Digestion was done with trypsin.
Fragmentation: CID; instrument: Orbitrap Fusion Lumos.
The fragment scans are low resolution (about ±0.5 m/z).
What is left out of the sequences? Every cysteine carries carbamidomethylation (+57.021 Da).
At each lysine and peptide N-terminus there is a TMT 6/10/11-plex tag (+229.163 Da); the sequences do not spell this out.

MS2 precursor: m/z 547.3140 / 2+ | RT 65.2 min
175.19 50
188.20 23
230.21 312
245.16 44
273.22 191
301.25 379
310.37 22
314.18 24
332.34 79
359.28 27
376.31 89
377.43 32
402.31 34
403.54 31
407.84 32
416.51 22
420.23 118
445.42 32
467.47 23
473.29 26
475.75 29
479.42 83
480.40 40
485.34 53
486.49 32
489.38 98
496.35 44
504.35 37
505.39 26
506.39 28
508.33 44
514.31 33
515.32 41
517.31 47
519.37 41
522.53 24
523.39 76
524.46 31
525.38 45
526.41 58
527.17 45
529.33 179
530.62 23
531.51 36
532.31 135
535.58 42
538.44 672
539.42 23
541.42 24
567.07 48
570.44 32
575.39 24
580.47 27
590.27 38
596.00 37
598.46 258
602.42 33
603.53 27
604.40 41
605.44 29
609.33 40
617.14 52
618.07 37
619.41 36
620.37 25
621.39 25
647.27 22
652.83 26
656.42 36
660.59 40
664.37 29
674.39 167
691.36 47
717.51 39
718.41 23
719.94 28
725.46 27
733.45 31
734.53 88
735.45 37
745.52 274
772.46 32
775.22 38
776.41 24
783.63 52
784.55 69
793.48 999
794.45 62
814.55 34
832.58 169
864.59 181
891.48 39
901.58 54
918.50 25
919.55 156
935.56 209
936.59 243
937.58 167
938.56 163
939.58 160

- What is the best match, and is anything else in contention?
  APSLFSSR
Confidence in the match: firm, 99%

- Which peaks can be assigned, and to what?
  175.19: y1 | 496.35: y4 | 609.33: y5 | 793.48: y7 | 301.25: b1 | 485.34: b3 | 598.46: b4 | 745.52: b5 | 832.58: b6 | 919.55: b7 | 245.16: y2-17 | 580.47: b4-18 | 814.55: b6-18 | 901.58: b7-18 | 273.22: a1 | 538.44: precursor-18^2+ | 794.45: y7 iso1